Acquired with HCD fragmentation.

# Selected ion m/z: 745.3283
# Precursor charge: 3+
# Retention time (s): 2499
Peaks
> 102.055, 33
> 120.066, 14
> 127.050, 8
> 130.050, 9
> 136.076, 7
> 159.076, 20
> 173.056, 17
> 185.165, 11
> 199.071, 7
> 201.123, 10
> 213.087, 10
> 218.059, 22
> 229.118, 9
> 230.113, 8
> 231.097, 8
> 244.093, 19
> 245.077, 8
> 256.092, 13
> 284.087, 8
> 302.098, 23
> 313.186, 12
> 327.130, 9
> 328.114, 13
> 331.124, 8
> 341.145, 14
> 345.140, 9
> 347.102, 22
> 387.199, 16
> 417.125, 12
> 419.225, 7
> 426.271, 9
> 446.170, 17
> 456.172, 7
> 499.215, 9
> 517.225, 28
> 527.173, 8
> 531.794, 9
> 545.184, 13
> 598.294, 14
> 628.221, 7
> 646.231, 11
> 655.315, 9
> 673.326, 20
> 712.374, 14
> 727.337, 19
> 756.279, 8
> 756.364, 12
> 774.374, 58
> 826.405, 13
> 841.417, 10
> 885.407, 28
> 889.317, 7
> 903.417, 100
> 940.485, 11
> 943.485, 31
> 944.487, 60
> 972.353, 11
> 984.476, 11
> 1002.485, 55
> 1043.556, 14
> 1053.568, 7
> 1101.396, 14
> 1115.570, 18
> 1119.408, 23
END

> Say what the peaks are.
ion	m/z
y(1)-H2O	102.055
y(1)	120.066
y(2)-H2O	159.076
b(2)	173.056
int(VE-CO)	201.123
int(TE-H2O)	213.087
int(VE)	229.118
int(QT)	230.113
int(TE)	231.097
int(DQ)	244.093
int(ED)	245.077
b(3)-H2O	284.087
b(3)	302.098
int(DQT-H2O)	327.130
y(4)-H2O	331.124
int(PAGD)	341.145
int(DQT)	345.140
int(ETR)	387.199
b(4)	417.125
y(6)-H2O	499.215
y(6)	517.225
b(5)-H2O	527.173
b(5)	545.184
b(6)-H2O	628.221
b(6)	646.231
y(7)-H2O	655.315
y(7)	673.326
b(7)-H2O	756.279
y(8)-H2O	756.364
y(8)	774.374
y(9)-H2O	885.407
b(8)	889.317
y(9)	903.417
b(9)-H2O	972.353
y(10)-H2O	984.476
y(10)	1002.485
b(10)-H2O	1101.396
y(11)	1115.570
b(10)	1119.408

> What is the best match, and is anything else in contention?
DGEDQTQDTELVETRPAGDGT
ID confidence: 99%
Other contenders: none found

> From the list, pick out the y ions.
y1, y6, y7, y8, y9, y10 and y11.

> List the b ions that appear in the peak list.
b2, b3, b4, b5, b6, b8 and b10.

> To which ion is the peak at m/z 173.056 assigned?
m/z: 173.056 | Ion: b(2) | Description: the first 2 residues (DG), charge 1+